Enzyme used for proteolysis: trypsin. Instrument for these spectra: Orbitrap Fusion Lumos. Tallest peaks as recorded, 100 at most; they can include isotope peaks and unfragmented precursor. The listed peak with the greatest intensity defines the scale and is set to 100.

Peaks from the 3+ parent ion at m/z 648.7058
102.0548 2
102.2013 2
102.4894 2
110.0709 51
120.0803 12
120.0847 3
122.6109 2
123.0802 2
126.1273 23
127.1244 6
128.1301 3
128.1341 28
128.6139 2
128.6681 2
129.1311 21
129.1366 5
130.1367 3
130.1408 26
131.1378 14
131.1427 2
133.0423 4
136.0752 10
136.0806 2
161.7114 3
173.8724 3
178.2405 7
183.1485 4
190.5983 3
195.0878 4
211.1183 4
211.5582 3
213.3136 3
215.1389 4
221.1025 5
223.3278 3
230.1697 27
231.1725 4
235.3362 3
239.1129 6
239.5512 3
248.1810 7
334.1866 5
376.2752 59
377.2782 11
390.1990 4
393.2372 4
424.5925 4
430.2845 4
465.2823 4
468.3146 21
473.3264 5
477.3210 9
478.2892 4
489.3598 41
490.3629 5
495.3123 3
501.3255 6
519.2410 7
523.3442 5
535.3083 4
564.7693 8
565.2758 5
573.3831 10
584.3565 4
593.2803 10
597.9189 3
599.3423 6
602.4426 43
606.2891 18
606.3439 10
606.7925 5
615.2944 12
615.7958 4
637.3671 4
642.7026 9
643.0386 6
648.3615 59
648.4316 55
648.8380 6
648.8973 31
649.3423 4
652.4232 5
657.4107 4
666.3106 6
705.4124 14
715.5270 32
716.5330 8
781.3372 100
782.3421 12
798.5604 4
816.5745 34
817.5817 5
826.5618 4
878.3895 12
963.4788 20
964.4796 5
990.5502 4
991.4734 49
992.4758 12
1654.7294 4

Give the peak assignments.
102.0548,immonium E
110.0709,immonium H
120.0803,immonium F
126.1273,tag reporter
127.1244,tag reporter
128.1301,tag reporter
128.1341,tag reporter
129.1311,tag reporter
129.1366,tag reporter
130.1367,tag reporter
130.1408,tag reporter
131.1378,tag reporter
131.1427,tag reporter
133.0423,immonium C(cam)
211.1183,int HT-28
215.1389,int TL
221.1025,int HT-18
230.1697,cleaved tag
231.1725,cleaved tag+i
239.1129,int HT
376.2752,y1
377.2782,y1+i
390.1990,b1
465.2823,int LHTL
468.3146,y6-18(2+)
477.3210,y6(2+)
489.3598,y2
490.3629,y2+i
519.2410,b2
564.7693,b7(2+)
565.2758,b7(2+)+i
573.3831,y8-18(2+)
602.4426,y3
606.2891,b8-18(2+)
606.7925,b8-18(2+)+i
615.2944,b8(2+)
615.7958,b8(2+)+i
642.7026,prec-18(3+)
643.0386,prec-18(3+)+i
666.3106,b3
715.5270,y4
716.5330,y4+i
781.3372,b4
782.3421,b4+i
798.5604,y5-18
816.5745,y5
817.5817,y5+i
878.3895,b5
963.4788,a6
964.4796,a6+i
991.4734,b6
992.4758,b6+i

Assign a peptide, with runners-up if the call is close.
[TMT6plex]-C[Carbamidomethyl]EFDPLHTLLLK[TMT6plex]
Confidence: almost certain
Other possibilities: none found

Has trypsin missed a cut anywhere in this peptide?
There are none.

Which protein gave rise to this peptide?
Cordon-bleu ubiquitin-like domain-containing protein (COBLL1, A0ABI7ZK83), residues 256 to 267.